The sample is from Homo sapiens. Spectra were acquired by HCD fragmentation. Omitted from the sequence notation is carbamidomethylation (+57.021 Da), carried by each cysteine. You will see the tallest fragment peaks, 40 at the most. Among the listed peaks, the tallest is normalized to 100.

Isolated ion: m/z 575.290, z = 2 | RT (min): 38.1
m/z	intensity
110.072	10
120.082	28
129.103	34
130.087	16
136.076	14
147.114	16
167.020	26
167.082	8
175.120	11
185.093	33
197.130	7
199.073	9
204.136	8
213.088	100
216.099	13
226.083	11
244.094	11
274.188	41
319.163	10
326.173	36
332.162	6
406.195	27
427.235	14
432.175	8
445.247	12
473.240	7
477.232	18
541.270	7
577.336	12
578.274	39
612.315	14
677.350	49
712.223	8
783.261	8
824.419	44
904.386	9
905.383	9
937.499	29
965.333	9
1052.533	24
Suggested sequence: PDLFVTASGDK - high
Bonds covered: 8 of 10 | Protein match: THO complex subunit 3 (THOC3, Q96J01) | Taxon: Homo sapiens | Measured neutral mass: 1148.565 Da | Residues whose order the peaks leave open: V5-T6, G9-D10
Peak labels: 120.082 immonium F | 129.103 y1-H2O | 130.087 y1-NH3 | 147.114 y1 | 185.093 a2 | 213.088 b2 | 216.099 internal-ASG | 319.163 y3 | 326.173 b3 | 406.195 y4 | 445.247 a4 | 473.240 b4 | 477.232 y5 | 677.350 y7 | 824.419 y8 | 937.499 y9 | 1052.533 y10